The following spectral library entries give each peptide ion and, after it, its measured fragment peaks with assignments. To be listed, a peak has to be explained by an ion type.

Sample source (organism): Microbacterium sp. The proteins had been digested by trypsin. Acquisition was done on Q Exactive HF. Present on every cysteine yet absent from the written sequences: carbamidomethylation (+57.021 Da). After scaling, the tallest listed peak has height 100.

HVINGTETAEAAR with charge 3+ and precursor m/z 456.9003
(102.06 68%) <immonium E>;
(110.07 73%) <immonium H>;
(158.09 10%) <y1-NH3>;
(175.12 70%) <y1>;
(201.09 9%) <internal AE>;
(209.14 73%) <a2>;
(237.14 79%) <b2>;
(317.19 96%) <y3>;
(332.21 29%) <b3-H2O>;
(350.22 35%) <b3>;
(446.23 100%) <y4>;
(517.27 75%) <y5>;
(521.29 12%) <b5>;
(604.32 17%) <b6-H2O>;
(618.32 79%) <y6>;
(622.33 10%) <b6>;
(747.36 40%) <y7>
Match confidence: 99%

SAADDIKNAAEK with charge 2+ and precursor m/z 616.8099
(129.10 54%) <y1-H2O>;
(130.09 17%) <y1-NH3>;
(131.08 94%) <a2>;
(147.11 29%) <y1>;
(159.08 100%) <b2>;
(230.11 26%) <b3>;
(302.10 24%) <internal ADD>;
(532.28 24%) <y5>;
(660.37 63%) <y6>;
(773.44 22%) <y7>;
(1003.52 24%) <y9>
Match confidence: 99%

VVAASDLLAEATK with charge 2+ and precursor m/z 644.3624
(115.09 4%) <internal AA-CO>;
(143.08 2%) <internal AA>;
(147.11 3%) <y1>;
(171.11 8%) <internal VA>;
(171.15 100%) <a2>;
(199.14 59%) <b2>;
(242.15 2%) <internal VAA>;
(270.18 23%) <b3>;
(319.20 4%) <y3>;
(430.23 3%) <y4-H2O>;
(448.24 7%) <y4>;
(519.28 12%) <y5>;
(632.36 13%) <y6>;
(745.45 8%) <y7>;
(860.47 7%) <y8>;
(947.51 23%) <y9>;
(1018.54 17%) <y10>;
(1071.58 3%) <y11-H2O>;
(1089.58 48%) <y11>
Match confidence: 99%